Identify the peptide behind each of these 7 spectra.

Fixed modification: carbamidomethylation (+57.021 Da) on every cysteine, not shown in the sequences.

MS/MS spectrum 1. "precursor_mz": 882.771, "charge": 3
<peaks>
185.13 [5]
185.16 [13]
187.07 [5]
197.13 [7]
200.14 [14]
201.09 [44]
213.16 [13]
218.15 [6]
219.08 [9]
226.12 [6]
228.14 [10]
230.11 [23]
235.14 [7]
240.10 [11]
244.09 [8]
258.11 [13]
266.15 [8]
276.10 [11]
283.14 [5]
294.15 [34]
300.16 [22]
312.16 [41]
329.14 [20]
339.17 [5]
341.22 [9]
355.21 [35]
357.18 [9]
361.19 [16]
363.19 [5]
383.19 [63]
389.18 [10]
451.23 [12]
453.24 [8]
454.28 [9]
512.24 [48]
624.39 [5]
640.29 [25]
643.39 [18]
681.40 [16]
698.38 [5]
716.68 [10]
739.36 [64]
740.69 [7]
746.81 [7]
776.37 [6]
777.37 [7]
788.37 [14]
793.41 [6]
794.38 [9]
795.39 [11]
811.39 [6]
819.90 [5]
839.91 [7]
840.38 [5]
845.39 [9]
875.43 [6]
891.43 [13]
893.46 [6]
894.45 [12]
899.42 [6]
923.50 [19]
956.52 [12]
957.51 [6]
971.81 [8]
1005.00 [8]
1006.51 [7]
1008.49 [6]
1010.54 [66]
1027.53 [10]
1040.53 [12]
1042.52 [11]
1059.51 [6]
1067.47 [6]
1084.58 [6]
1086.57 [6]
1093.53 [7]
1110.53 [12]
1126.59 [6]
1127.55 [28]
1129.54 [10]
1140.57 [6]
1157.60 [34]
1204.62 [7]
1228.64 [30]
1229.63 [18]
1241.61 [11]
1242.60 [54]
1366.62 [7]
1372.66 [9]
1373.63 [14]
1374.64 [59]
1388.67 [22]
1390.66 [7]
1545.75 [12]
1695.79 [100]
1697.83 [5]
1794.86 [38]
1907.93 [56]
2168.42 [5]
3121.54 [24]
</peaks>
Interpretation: [Gln->pyro-Glu]-QTVAEQVLVGSYCAFSNQGGLVHAK - 99%
What each peak is: 218.15 = y2; 355.21 = y3; 454.28 = y4; 624.39 = y6; 681.40 = y7; 923.50 = y9; 1010.54 = y10; 1157.60 = y11; 1228.64 = y12; 1388.67 = y13; 776.37 = y14^2; 1695.79 = y16; 1794.86 = y17; 1907.93 = y18; 312.16 = b3; 383.19 = b4; 512.24 = b5; 640.29 = b6; 739.36 = b7; 200.14 = y2-H2O; 1140.57 = y11-NH3; 294.15 = b3-H2O; 1241.61 = b12-NH3; 185.16 = VL-CO internal; 201.09 = AE internal; 213.16 = VL internal; 228.14 = QV internal; 230.11 = EQ-CO internal; 240.10 = EQ-H2O internal; 258.11 = EQ internal; 300.16 = VAE internal; 329.14 = AEQ internal; 339.17 = EQV-H2O internal; 341.22 = QVL internal; 357.18 = EQV internal

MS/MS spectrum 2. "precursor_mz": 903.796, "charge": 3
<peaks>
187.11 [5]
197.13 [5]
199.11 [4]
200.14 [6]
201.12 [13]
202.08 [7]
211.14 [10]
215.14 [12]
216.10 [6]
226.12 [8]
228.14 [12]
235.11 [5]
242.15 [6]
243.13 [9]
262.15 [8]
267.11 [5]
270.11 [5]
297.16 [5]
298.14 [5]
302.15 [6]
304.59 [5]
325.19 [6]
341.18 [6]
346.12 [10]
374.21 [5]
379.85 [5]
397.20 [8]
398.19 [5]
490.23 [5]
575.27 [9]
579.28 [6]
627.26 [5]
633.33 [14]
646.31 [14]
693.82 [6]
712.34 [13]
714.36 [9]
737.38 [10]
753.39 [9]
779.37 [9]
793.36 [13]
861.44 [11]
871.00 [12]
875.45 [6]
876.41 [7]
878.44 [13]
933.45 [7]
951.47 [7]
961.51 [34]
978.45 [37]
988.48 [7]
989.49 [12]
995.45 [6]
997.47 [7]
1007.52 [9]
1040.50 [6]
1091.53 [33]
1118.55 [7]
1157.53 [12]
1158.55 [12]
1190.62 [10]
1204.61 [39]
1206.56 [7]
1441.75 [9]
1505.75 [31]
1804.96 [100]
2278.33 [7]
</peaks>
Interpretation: HEPIGVCGQIIPWNFPLVM[Oxidation]TAWK - 90%
What each peak is: 961.51 = y8; 1505.75 = y12; 753.39 = y12^2; 267.11 = b2; 633.33 = b6; 793.36 = b7; 978.45 = b9; 1091.53 = b10; 1204.61 = b11; 1441.75 = y12-CH4SO; 346.12 = CGQ internal; 397.20 = EPIG internal

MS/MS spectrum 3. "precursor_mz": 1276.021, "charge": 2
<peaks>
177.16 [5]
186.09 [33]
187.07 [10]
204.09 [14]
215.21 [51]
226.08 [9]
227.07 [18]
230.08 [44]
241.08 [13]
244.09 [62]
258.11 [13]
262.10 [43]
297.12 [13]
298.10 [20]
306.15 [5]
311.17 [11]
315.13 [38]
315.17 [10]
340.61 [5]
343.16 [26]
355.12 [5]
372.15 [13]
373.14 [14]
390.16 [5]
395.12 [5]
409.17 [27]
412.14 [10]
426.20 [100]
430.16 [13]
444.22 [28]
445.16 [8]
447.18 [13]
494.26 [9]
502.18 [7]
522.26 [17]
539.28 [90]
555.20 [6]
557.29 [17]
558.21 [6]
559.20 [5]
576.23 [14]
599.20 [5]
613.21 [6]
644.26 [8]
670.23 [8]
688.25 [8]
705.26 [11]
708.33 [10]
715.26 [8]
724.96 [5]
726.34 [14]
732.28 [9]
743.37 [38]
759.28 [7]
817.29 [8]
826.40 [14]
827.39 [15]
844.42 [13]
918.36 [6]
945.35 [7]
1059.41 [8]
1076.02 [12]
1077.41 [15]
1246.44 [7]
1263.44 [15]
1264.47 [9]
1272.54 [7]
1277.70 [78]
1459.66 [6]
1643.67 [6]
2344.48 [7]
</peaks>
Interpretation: DNLTLWTSDNQGEGEDAEEGQEN - 99%
What each peak is: 262.10 = y2; 390.16 = y3; 447.18 = y4; 576.23 = y5; 705.26 = y6; 1077.41 = y10; 1263.44 = y12; 230.08 = b2; 343.16 = b3; 557.29 = b5; 743.37 = b6; 844.42 = b7; 244.09 = y2-H2O; 372.15 = y3-H2O; 373.14 = y3-NH3; 430.16 = y4-NH3; 558.21 = y5-H2O; 559.20 = y5-NH3; 688.25 = y6-NH3; 759.28 = y7-NH3; 1246.44 = y12-NH3; 426.20 = b4-H2O; 539.28 = b5-H2O; 726.34 = b6-NH3; 826.40 = b7-H2O; 827.39 = b7-NH3; 1643.67 = b15-NH3; 315.17 = a3; 186.09 = QG internal; 187.07 = GE internal; 258.11 = QE internal; 297.12 = QGE-H2O internal; 315.13 = QGE internal; 445.16 = EDAE internal

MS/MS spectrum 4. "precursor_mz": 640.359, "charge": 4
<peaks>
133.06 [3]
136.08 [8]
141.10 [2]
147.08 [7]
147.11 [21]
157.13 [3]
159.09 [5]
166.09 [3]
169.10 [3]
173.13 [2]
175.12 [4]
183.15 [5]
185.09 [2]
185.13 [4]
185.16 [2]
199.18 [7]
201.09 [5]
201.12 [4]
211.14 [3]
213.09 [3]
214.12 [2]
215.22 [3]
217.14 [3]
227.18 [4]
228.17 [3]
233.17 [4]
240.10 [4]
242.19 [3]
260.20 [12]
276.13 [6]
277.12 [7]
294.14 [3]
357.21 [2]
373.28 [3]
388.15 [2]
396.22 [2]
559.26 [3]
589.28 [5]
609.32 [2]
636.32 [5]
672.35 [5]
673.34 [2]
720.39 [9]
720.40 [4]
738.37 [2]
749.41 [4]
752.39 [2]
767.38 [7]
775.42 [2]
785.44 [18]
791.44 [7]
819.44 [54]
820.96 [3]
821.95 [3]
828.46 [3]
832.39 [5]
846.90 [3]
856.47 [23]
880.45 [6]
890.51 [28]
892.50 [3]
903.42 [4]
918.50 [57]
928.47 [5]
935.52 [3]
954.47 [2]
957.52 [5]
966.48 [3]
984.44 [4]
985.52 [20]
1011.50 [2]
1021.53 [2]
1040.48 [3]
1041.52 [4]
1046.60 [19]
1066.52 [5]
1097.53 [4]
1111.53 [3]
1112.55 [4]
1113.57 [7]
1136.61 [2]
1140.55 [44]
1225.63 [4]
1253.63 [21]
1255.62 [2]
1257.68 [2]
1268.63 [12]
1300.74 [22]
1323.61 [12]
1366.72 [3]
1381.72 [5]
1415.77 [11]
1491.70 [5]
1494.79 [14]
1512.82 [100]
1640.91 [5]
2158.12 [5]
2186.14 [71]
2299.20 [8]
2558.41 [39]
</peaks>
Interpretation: TERTFIAVKPDGVQRGLMGEIIK - 90%
What each peak is: 147.11 = y1; 260.20 = y2; 373.28 = y3; 1300.74 = y12; 1415.77 = y13; 1512.82 = y14; 1640.91 = y15; 820.96 = y15^2; 819.44 = b7; 918.50 = b8; 1046.60 = b9; 2186.14 = b20; 2299.20 = b21; 242.19 = y2-H2O; 213.09 = b2-H2O; 791.44 = a7; 890.51 = a8; 2558.41 = precursor; 157.13 = IA-CO internal; 185.13 = IA internal; 199.18 = II-CO internal; 227.18 = II internal; 228.17 = VK internal

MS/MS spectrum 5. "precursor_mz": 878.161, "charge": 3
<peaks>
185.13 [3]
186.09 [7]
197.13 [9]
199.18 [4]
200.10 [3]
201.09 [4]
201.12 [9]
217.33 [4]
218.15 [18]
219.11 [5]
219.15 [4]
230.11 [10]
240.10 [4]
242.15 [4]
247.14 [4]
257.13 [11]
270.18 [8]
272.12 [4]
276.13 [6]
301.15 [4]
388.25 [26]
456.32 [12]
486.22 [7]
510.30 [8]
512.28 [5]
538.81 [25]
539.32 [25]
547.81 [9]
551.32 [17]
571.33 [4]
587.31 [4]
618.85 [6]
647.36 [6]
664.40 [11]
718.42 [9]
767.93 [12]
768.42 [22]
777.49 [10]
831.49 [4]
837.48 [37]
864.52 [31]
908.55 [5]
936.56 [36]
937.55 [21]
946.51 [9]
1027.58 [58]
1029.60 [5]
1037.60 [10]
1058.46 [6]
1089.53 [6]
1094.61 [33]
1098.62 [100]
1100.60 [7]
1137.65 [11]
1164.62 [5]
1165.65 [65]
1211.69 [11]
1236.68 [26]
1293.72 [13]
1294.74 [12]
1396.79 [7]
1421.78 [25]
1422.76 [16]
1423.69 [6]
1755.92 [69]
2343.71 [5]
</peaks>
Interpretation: [Acetyl]-SEPIRVLVTGAAGQIAYSLLYGIAK - 99%
What each peak is: 218.15 = y2; 388.25 = y4; 551.32 = y5; 664.40 = y6; 777.49 = y7; 864.52 = y8; 1027.58 = y9; 1098.62 = y10; 1211.69 = y11; 1396.79 = y13; 837.48 = b7; 936.56 = b8; 1037.60 = b9; 1094.61 = b10; 547.81 = b10^2; 1165.65 = b11; 1236.68 = b12; 618.85 = b12^2; 1293.72 = b13; 647.36 = b13^2; 1421.78 = b14; 767.93 = b15^2; 201.12 = y2-NH3; 510.30 = b9-H2O^2; 538.81 = b10-H2O^2; 185.13 = IA internal; 186.09 = GQ internal; 200.10 = GAA internal; 230.11 = TGA internal; 242.15 = QI internal; 257.13 = AGQ internal; 301.15 = TGAA internal

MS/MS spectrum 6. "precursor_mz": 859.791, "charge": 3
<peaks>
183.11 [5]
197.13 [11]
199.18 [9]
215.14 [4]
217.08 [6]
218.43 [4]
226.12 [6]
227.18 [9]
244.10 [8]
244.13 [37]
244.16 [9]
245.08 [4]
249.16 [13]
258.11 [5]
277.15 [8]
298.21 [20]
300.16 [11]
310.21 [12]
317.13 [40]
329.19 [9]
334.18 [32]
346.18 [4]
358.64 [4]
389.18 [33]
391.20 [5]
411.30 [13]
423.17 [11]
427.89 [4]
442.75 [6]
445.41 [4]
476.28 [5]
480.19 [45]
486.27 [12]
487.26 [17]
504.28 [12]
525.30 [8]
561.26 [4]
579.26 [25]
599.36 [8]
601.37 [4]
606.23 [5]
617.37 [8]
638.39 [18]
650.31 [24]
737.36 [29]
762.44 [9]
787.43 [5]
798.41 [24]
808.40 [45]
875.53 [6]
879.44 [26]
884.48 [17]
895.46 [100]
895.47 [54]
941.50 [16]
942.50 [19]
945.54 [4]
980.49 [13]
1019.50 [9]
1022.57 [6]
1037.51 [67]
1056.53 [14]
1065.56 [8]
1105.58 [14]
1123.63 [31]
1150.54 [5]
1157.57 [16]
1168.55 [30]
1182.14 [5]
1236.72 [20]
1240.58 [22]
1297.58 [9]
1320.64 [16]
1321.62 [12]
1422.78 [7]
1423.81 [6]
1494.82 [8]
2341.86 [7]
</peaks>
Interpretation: LLALLGTLDQWIDETPPVDQPSR - 90%
What each peak is: 487.26 = y4; 798.41 = y7; 895.46 = y8; 1240.58 = y11; 227.18 = b2; 298.21 = b3; 411.30 = b4; 199.18 = a2

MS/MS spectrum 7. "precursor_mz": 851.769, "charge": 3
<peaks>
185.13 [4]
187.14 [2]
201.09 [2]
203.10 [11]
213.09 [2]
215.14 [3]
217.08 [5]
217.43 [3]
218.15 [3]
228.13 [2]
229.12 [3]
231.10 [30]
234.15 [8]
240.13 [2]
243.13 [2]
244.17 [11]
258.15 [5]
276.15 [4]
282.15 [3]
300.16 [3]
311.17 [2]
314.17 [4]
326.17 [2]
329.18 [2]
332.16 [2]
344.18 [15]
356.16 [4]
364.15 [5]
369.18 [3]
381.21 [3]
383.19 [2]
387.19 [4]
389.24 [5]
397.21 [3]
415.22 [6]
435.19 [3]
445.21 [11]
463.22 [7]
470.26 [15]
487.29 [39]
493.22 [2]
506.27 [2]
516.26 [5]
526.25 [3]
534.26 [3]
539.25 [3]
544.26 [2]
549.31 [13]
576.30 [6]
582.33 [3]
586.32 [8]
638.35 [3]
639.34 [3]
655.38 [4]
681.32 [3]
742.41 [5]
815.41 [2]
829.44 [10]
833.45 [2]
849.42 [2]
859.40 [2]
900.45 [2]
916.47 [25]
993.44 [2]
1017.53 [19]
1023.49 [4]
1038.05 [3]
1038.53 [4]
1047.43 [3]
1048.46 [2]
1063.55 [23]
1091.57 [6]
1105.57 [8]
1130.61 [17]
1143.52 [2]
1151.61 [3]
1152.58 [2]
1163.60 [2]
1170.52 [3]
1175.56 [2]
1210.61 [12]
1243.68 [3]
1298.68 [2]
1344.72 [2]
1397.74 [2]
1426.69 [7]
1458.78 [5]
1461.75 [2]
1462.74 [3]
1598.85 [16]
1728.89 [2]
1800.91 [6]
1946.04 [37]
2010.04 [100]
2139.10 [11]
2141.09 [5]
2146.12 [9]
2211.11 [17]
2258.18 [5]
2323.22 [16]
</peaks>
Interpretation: TELAEPIAVRPTSETVM[Oxidation]YPAYAK - 99%
What each peak is: 218.15 = y2; 381.21 = y3; 549.31 = y5; 859.40 = y7; 815.41 = y14^2; 1728.89 = y15; 900.45 = y16^2; 2010.04 = y18; 2139.10 = y19; 1105.57 = y20^2; 2323.22 = y21; 231.10 = b2; 344.18 = b3; 415.22 = b4; 544.26 = b5; 1946.04 = y18-CH4SO; 2146.12 = y20-CH4SO; 213.09 = b2-H2O; 326.17 = b3-H2O; 397.21 = b4-H2O; 526.25 = b5-H2O; 203.10 = a2; 314.17 = ELA internal; 332.16 = YPA internal

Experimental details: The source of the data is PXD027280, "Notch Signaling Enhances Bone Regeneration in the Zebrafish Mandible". Sample from Danio rerio. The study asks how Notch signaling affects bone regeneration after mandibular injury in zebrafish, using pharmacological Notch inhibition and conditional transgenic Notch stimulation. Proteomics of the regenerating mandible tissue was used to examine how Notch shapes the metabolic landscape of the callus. Protein cleavage by trypsin. Data were collected on Q Exactive HF. Note that fragments of known charge are reported as if singly charged.